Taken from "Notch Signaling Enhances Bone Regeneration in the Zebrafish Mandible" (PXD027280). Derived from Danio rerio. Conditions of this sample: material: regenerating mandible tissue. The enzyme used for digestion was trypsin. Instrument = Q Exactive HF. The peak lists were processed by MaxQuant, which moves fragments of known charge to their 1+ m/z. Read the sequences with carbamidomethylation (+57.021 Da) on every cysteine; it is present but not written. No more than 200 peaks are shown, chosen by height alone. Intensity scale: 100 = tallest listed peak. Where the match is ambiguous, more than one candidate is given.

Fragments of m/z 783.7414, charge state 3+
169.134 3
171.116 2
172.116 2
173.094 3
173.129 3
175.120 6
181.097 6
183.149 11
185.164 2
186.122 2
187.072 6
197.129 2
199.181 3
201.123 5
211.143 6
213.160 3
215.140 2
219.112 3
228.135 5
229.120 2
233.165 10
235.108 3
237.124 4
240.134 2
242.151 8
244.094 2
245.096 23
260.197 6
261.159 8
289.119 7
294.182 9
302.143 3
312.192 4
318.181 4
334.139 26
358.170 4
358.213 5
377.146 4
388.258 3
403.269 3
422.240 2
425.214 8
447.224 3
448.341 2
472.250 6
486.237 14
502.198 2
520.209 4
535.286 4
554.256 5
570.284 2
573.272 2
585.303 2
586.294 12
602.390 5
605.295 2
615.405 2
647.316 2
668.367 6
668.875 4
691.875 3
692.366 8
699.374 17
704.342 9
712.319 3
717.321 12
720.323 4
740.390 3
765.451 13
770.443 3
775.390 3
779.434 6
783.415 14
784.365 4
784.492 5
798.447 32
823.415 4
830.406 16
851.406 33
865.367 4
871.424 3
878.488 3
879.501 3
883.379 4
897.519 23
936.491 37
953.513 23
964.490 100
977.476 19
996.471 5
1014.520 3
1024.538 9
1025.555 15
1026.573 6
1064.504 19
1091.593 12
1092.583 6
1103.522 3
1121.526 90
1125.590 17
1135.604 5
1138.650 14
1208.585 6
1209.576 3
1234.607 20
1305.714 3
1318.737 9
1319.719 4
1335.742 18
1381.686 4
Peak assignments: 260.20 is y2, 388.26 is y3, 602.39 is y5, 765.45 is y6, 953.51 is y8, 1024.54 is y9, 1125.59 is y10, 1335.74 is y12, 668.37 is y12^2+, 878.49 is y7-H2O, 936.49 is y8-NH3, 520.21 is b5-H2O, 720.32 is b7-H2O, 883.38 is b8-H2O, 996.47 is b9-H2O, 668.88 is y12^2+ M+1
Sequence: DGTYTVTYIPLTAGMYTLQLK
How sure: 90%
PTMs: none | Theoretical neutral mass: 2348.1974 Da | Precursor mass error: +2.1 ppm | Backbone bonds with an ion: 8 of 20 | Precursor neutral mass: 2348.202 Da | Order not fixed by the main ion series: D1-I9, P10-L11, G14-M15, T17-L18, L20-K21